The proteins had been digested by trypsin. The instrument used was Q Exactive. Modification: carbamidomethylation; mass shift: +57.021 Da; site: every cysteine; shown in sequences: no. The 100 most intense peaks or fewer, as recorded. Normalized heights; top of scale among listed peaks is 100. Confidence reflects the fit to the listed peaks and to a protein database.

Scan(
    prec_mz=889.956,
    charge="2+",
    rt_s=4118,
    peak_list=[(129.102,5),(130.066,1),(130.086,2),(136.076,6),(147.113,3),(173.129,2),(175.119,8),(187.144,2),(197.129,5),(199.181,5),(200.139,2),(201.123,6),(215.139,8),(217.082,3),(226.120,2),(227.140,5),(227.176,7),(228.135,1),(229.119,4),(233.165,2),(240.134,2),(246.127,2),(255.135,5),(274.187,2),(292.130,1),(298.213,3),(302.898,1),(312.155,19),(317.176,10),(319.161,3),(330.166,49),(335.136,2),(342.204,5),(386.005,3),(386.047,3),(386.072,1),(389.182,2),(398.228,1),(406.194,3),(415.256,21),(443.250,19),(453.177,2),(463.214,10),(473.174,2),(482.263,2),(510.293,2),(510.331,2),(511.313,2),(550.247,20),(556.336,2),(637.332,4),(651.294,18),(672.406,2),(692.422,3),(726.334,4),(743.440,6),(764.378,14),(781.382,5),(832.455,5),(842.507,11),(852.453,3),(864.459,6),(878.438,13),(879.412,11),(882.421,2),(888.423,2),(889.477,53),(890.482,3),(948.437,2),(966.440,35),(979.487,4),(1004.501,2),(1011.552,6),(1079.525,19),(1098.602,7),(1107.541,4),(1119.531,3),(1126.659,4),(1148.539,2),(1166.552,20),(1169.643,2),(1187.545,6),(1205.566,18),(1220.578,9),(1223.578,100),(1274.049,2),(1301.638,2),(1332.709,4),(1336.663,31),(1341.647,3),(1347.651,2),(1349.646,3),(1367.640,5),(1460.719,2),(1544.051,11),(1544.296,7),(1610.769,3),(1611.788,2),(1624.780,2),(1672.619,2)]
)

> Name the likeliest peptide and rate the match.
LTDLIGSLSDLTSGSGDK, high, 99%

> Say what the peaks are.
y1-H2O	129.10
y1-NH3	130.09
y1	147.11
int. SL-CO	173.13
a2	187.14
b2-H2O	197.13
int. LI-CO	199.18
int. SL	201.12
b2	215.14
int. TD	217.08
int. LI	227.18
int. DL	229.12
b3-H2O	312.16
y3	319.16
b3	330.17
int. DLI	342.20
y4	406.19
a4	415.26
b4	443.25
y5	463.21
y6	550.25
b5	556.34
y7	651.29
y8	764.38
y9	879.41
y10-H2O	948.44
y10	966.44
y11	1079.53
y12-H2O	1148.54
y12	1166.55
y13-H2O	1205.57
y13	1223.58
y14	1336.66
Another precursor seems to contribute: NPFQLDSKEPTASFQDFINSEVR (3+, m/z 890.44): y1 175.12, y2 274.19, y7 864.46, y8 979.49, y9 1107.54, y11 1341.65